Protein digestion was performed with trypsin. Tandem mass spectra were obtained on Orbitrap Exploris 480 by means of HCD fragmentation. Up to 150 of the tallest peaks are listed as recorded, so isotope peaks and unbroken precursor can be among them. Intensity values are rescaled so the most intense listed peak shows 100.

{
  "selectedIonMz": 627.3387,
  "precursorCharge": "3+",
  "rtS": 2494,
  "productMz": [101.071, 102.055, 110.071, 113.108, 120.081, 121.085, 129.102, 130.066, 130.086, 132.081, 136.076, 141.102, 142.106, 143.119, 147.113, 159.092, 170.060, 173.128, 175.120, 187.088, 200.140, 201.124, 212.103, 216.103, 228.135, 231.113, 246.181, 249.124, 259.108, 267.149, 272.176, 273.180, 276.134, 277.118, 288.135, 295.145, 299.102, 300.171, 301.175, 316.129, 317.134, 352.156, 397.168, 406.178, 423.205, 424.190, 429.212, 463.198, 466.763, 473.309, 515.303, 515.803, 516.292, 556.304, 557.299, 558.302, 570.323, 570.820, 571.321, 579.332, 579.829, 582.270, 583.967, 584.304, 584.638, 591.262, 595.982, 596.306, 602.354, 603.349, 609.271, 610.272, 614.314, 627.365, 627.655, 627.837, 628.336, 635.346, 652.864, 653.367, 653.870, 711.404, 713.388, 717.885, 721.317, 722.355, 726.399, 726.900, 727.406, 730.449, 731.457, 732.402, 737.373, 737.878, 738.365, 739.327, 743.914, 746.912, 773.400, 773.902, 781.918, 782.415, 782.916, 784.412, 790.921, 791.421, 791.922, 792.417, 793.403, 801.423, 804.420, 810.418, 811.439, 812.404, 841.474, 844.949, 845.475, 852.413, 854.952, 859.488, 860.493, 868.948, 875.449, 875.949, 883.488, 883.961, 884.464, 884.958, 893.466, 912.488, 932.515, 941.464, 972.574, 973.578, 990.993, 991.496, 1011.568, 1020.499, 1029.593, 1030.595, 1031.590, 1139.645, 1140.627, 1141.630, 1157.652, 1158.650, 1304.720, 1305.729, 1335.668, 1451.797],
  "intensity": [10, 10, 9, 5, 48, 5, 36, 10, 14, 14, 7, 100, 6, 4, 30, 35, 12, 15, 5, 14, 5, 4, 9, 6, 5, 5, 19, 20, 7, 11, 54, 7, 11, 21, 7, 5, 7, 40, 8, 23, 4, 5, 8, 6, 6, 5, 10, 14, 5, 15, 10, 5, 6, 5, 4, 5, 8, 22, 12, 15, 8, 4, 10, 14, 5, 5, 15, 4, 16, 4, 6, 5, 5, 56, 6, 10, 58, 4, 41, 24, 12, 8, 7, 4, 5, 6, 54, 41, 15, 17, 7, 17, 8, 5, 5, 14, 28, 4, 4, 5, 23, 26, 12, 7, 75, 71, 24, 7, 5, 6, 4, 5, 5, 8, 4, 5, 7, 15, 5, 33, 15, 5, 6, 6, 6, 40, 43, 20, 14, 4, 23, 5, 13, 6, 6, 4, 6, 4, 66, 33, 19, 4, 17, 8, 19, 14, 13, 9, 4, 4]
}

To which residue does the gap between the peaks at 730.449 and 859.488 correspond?
Observed difference: 129.039. Matching residue: glutamate (E). Residue mass: 129.043.

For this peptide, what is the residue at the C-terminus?
K, that is, lysine.

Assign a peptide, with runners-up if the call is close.
IWEFFQGIEKEGGIVK
Chance of being right: 0.99

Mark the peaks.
{"101.071": "immonium Q", "102.055": "immonium E", "120.081": "immonium F", "121.085": "immonium F isotope", "129.102": "y1-H2O", "130.086": "y1-NH3", "147.113": "y1", "159.092": "immonium W", "228.135": "internal GGI", "246.181": "y2", "249.124": "internal EF-CO", "259.108": "internal EF-H2O", "267.149": "internal FF-CO", "272.176": "a2", "273.180": "a2 isotope", "276.134": "internal FQ", "277.118": "internal EF", "288.135": "internal WE-CO", "295.145": "internal FF", "300.171": "b2", "301.175": "b2 isotope", "316.129": "internal WE", "317.134": "internal WE isotope", "423.205": "internal FFQ", "429.212": "b3", "463.198": "internal WEF", "473.309": "y5", "515.303": "y10++", "515.803": "y10++ isotope", "570.323": "y11-H2O++", "570.820": "y11-NH3++", "571.321": "y11-NH3++ isotope", "579.332": "y11++", "579.829": "y11++ isotope", "602.354": "y6", "652.864": "y12++", "653.367": "y12++ isotope", "653.870": "y12++ 2nd isotope", "717.885": "y13-NH3++", "726.399": "y13++", "726.900": "y13++ isotope", "727.406": "y13++ 2nd isotope", "730.449": "y7", "731.457": "y7 isotope", "781.918": "y14-H2O++", "782.415": "y14-H2O++ isotope", "782.916": "y14-H2O++ 2nd isotope", "790.921": "y14++", "791.421": "y14++ isotope", "791.922": "y14++ 2nd isotope", "792.417": "y14++ 3rd isotope", "841.474": "y8-H2O", "859.488": "y8", "860.493": "y8 isotope", "875.449": "y15-NH3++", "875.949": "y15-NH3++ isotope", "883.961": "y15++", "884.464": "y15++ isotope", "972.574": "y9", "973.578": "y9 isotope", "1029.593": "y10", "1030.595": "y10 isotope", "1031.590": "y10 2nd isotope", "1139.645": "y11-H2O", "1140.627": "y11-NH3", "1141.630": "y11-NH3 isotope", "1157.652": "y11", "1158.650": "y11 isotope", "1304.720": "y12", "1305.729": "y12 isotope", "1451.797": "y13"}

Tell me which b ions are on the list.
b2 and b3.

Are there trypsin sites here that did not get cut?
No cut occurred after K10, so the count is 1.

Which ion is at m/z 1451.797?
m/z 1451.797 corresponds to y13, i.e. the last 13 residues (FFQGIEKEGGIVK), charge 1+.

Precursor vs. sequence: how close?
Taking 627.3366 as the calculated m/z, the error equals +3.3 ppm.